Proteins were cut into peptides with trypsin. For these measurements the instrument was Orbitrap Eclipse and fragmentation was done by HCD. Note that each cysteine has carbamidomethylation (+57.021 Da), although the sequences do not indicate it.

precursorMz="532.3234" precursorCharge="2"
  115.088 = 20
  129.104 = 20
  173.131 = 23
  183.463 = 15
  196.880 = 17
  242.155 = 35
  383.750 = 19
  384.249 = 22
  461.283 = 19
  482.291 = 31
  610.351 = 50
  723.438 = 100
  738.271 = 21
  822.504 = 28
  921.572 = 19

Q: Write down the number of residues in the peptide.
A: It contains 10 residues.

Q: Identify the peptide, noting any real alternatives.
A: AAVVIQAHVR, 99%

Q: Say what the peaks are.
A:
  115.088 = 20 a2
  129.104 = 20 ?
  173.131 = 23 ?
  183.463 = 15 ?
  196.880 = 17 ?
  242.155 = 35 b3
  383.750 = 19 ?
  384.249 = 22 ?
  461.283 = 19 y8++
  482.291 = 31 y4
  610.351 = 50 y5
  723.438 = 100 y6
  738.271 = 21 ?
  822.504 = 28 y7
  921.572 = 19 y8

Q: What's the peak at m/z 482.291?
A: m/z 482.291 = y4; the last 4 residues (AHVR), charge 1+.